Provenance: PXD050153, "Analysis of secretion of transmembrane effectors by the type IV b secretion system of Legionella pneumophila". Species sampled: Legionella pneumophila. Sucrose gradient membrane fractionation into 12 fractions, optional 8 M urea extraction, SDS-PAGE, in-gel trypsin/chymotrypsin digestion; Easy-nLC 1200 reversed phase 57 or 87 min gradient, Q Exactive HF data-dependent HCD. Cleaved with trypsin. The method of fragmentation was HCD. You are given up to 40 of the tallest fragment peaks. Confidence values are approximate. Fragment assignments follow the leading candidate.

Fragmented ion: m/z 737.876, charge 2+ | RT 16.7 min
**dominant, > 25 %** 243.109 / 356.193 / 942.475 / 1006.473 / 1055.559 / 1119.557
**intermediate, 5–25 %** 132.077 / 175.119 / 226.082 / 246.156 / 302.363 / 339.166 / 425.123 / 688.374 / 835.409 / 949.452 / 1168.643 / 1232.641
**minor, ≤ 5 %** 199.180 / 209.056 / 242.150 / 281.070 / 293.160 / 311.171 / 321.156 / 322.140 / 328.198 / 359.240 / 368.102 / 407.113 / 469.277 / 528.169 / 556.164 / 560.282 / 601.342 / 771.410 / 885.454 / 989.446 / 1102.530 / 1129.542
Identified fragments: [(175.119, "y1 +R"), (246.156, "y2 +A"), (359.240, "y3 +I"), (601.342, "y5 +NQ"), (688.374, "y6 +S"), (835.409, "y7 +M[Oxidation]"), (949.452, "y8 +N"), (1006.473, "y9 +G"), (1119.557, "y10 +I"), (560.282, "y10²⁺"), (1232.641, "y11 +I"), (243.109, "b2 +NQ"), (356.193, "b3 +I"), (469.277, "b4 +I"), (771.410, "y7-CH4SO"), (885.454, "y8-CH4SO"), (942.475, "y9-CH4SO"), (989.446, "y9-NH3"), (1055.559, "y10-CH4SO"), (1102.530, "y10-NH3"), (1168.643, "y11-CH4SO"), (226.082, "b2-NH3"), (339.166, "b3-NH3"), (328.198, "a3"), (242.150, "int(QI)")]
Matches:
- NQIIGNM[Oxidation]SNQIAR [high, 99%]
Modifications: oxidation on M7
Theoretical neutral mass: 1473.7358 Da
Intensity explained: 85%
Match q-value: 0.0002
Observed mass: 1473.737 Da
Residues the ladder does not order: N1-Q2, N9-Q10